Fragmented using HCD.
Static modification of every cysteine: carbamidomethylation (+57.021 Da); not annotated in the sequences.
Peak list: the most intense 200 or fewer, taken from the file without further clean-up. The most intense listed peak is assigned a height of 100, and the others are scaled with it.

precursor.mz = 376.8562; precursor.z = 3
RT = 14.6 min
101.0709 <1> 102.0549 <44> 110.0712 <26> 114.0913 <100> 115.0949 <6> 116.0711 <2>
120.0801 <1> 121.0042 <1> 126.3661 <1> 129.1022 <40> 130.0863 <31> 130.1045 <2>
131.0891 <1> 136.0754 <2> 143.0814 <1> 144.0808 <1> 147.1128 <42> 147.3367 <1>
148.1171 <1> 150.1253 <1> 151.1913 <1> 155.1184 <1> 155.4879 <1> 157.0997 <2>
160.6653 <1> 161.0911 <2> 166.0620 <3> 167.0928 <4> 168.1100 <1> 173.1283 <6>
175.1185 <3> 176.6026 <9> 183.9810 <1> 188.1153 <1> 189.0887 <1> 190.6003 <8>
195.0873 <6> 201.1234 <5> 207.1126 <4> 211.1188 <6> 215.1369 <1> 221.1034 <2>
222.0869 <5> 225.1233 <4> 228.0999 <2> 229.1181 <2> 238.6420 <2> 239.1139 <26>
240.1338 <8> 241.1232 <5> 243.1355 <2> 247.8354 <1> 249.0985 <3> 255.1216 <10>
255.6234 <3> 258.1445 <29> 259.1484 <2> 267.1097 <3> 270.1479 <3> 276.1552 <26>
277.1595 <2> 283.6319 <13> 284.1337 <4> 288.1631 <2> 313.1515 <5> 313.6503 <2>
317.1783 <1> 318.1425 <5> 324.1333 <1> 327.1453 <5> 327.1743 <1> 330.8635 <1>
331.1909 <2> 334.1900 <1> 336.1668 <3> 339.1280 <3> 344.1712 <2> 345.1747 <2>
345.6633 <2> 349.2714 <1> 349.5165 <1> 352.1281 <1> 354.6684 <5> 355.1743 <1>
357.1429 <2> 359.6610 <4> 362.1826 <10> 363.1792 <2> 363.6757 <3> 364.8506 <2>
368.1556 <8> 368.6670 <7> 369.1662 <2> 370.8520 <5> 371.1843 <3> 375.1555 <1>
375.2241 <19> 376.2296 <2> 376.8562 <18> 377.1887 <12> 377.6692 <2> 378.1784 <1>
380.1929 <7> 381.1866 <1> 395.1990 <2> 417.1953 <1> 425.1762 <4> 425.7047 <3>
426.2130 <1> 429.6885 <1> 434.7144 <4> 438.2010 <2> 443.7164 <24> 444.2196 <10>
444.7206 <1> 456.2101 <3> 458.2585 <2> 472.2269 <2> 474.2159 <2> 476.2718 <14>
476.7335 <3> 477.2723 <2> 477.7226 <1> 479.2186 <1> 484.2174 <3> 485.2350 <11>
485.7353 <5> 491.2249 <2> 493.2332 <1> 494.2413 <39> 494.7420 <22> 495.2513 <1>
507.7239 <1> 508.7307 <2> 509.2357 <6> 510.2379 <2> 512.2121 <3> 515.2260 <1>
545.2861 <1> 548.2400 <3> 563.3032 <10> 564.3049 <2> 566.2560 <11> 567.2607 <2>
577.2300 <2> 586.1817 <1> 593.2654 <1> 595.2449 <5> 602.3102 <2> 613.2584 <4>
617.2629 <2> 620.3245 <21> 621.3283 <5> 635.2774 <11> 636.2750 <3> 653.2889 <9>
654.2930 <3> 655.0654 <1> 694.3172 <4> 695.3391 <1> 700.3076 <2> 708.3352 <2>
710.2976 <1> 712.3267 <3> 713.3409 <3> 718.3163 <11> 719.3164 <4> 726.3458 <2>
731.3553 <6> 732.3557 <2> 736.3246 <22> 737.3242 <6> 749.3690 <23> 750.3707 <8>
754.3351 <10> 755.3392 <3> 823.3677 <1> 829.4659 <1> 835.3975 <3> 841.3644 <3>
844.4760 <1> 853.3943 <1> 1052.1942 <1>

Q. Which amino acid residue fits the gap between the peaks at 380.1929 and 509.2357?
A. Taking the difference yields 129.0428, in agreement with glutamate (E), residue mass 129.0426.

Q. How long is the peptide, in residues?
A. It contains 10 residues.

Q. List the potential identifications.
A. (ac)-VTHEGSTVEK
Est. probability: 99%
Not ruled out: none

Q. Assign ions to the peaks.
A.
- 102.05: E immonium
- 110.07: H immonium
- 114.09: a1
- 115.09: a1 M+1
- 129.10: y1-H2O
- 130.09: y1-NH3
- 130.10: y1-H2O M+1
- 131.09: y1-NH3 M+1
- 147.11: y1
- 148.12: y1 M+1
- 161.09: int ST-CO
- 173.13: int TV-CO
- 188.12: y3^2+
- 189.09: int ST
- 190.60: b3^2+
- 201.12: int TV
- 211.12: int TH-CO
- 215.14: a2
- 221.10: int TH-H2O
- 225.12: b2-H2O
- 229.12: int VE
- 238.64: y4^2+
- 239.11: int TH
- 243.14: b2
- 249.10: int HE-H2O
- 255.12: b4^2+
- 255.62: b4^2+ M+1
- 258.14: y2-H2O
- 259.15: y2-H2O M+1
- 267.11: int HE
- 276.16: y2
- 277.16: y2 M+1
- 283.63: b5^2+
- 284.13: b5^2+ M+1
- 318.14: b6-H2O^2+
- 327.15: b6^2+
- 345.17: int GSTV
- 362.18: b3-H2O
- 368.16: int THE
- 368.67: b7-H2O^2+
- 369.17: b7-H2O^2+ M+1
- 370.85: prec-H2O^3+
- 371.18: prec-H2O^3+ M+1
- 375.22: y3
- 376.23: y3 M+1
- 376.86: prec^3+
- 377.19: prec^3+ M+1
- 380.19: b3
- 417.20: int STVE
- 425.18: int THEG
- 434.71: y8-H2O^2+
- 443.72: y8^2+
- 444.22: y8^2+ M+1
- 444.72: y8^2+ M+2
- 458.26: y4-H2O
- 476.27: y4
- 477.27: y4 M+1
- 485.24: y9-H2O^2+
- 485.74: y9-H2O^2+ M+1
- 491.22: b4-H2O
- 494.24: y9^2+
- 494.74: y9^2+ M+1
- 509.24: b4
- 510.24: b4 M+1
- 563.30: y5
- 564.30: y5 M+1
- 566.26: b5
- 567.26: b5 M+1
- 602.31: y6-H2O
- 620.32: y6
- 621.33: y6 M+1
- 635.28: b6-H2O
- 636.28: b6-H2O M+1
- 653.29: b6
- 654.29: b6 M+1
- 726.35: a7
- 731.36: y7-H2O
- 732.36: y7-H2O M+1
- 736.32: b7-H2O
- 737.32: b7-H2O M+1
- 749.37: y7
- 750.37: y7 M+1
- 754.34: b7
- 755.34: b7 M+1
- 835.40: b8-H2O

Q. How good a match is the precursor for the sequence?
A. The mass error is +0.8 ppm, as the calculated m/z is 376.8559.